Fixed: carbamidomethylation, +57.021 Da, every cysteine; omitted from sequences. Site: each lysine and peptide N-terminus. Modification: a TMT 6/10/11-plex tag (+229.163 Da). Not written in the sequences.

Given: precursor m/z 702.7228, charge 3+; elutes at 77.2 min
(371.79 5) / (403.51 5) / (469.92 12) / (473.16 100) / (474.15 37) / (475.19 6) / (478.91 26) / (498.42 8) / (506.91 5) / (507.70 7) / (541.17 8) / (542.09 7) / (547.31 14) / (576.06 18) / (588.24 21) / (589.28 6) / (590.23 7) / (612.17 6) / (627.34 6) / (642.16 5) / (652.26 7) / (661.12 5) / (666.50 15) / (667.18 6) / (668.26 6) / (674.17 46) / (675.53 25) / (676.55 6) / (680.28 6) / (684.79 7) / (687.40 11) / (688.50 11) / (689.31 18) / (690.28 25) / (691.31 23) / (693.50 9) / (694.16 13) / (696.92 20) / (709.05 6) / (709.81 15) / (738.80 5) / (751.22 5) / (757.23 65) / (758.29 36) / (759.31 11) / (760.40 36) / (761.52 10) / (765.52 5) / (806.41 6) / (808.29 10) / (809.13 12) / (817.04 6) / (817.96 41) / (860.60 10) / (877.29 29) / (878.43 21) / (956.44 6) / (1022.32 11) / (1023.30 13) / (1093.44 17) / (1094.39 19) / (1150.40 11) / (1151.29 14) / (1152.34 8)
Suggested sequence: EPETAPPAAGPVATDPK, probability 99%
Calculated monoisotopic mass: 2105.1410 Da | Precursor mass error: +2.6 ppm | Explained intensity: 53%
Annotation: 473.16 y2, 588.24 y3, 689.31 y4, 760.40 y5, 956.44 y7, 478.91 y7(2+), 507.70 y8(2+), 675.53 y12(2+), 757.23 b5, 1022.32 b8, 1093.44 b9, 547.31 b9(2+), 1150.40 b10, 674.17 b12(2+), 709.81 b13(2+), 808.29 b15-18(2+), 696.92 precursor-18(3+), 474.15 y2 iso1, 589.28 y3 iso1, 758.29 b5 iso1

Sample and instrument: The study's record names Homo sapiens and Mus musculus. Experimental condition: material: hippocampus; tmt channels: Ubqln2 knockout and wild type littermates mixed; method: TMT10-plex SPS-MS3, Orbitrap Fusion; fraction: 6. Cleaved with trypsin. These are CID spectra. MS2 resolution: low (0.5 m/z tolerance).